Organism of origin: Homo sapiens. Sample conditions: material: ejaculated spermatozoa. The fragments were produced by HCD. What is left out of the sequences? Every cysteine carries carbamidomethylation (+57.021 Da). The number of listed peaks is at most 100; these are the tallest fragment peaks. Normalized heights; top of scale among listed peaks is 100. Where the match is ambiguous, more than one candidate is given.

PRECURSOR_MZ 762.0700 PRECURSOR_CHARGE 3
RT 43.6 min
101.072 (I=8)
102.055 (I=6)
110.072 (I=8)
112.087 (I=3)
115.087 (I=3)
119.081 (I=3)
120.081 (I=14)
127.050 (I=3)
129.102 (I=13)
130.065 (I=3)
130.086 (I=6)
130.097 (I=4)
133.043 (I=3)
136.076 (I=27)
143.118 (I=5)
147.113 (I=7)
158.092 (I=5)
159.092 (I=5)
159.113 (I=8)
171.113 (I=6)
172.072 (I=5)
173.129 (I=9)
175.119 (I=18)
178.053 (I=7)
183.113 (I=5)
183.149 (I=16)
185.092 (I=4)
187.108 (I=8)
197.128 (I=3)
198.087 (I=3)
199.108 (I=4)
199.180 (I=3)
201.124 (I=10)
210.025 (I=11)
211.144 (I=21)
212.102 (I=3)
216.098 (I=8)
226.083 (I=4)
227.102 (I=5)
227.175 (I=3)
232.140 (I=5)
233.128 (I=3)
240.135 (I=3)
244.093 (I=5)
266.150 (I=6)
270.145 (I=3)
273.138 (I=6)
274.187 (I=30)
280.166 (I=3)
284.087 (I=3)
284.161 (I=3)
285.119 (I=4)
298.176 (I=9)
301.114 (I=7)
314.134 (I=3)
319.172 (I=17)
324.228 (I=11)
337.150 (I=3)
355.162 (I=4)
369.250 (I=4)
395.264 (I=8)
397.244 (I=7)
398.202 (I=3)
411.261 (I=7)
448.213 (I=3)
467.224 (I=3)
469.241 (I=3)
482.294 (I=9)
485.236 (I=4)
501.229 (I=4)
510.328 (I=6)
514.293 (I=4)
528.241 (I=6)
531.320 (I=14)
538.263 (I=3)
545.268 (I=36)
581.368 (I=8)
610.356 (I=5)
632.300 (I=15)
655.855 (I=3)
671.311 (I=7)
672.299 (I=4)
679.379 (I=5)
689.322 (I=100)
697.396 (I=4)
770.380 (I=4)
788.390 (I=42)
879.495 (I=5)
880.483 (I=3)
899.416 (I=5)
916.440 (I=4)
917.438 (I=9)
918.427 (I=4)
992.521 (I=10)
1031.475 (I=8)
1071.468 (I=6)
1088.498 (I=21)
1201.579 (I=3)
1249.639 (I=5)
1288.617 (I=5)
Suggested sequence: VSPLLASQSLSIGNQ[+0.9840]VGSPESGR [45%] or VSPLLASQSLSIGN[+0.9840]QVGSPESGR [45%]
Source protein: Acrosin-binding protein (ACRBP, Q8NEB7); Protein positions: 405-427; Protein's organism: Homo sapiens; Neutral mass: 2283.188 Da
Ions assigned for the leading candidate: 689.32 (y7), 788.39 (y8), 545.27 (y5), 1088.50 (y11), 211.14 (internal-PL), 175.12 (y1), 319.17 (y3), 183.15 (internal-PL-CO), 632.30 (y6), 324.23 (internal-PLL), 201.12 (internal-SL), 173.13 (internal-SL-CO), 298.18 (internal-SPL), 917.44 (y9), 159.11 (a2), 395.26 (internal-PLLA), 187.11 (b2), 216.10 (y4-NH3++), 581.37 (b6), 101.07 (imm(Q)), 1031.48 (y10), 671.31 (y7-H2O), 411.26 (internal-SPLL), 301.11 (internal-GNQ[+0.9840]), 397.24 (b4), 1071.47 (y11-NH3), 273.14 (y5++), 510.33 (b5), 102.06 (imm(E)), 528.24 (y5-NH3), 171.11 (internal-IG), 266.15 (b3-H2O), 172.07 (internal-GN), 1288.62 (y13), 244.09 (internal-NQ[+0.9840]), 227.10 (internal-PE), 232.14 (y2), 610.36 (internal-PLLASQ), 183.11 (internal-SL-H2O), 899.42 (y9-H2O), 158.09 (y1-NH3), 143.12 (internal-IG-CO), 369.25 (a4), 672.30 (y7-NH3), 199.11 (internal-PE-CO), 770.38 (y8-H2O), 185.09 (internal-SP), 1201.58 (y12), 284.16 (b3), 314.13 (internal-SPE), 227.18 (internal-LL), 112.09 (imm(R-NH3)), 448.21 (y4), 280.17 (internal-SPL-H2O), 199.18 (internal-LL-CO)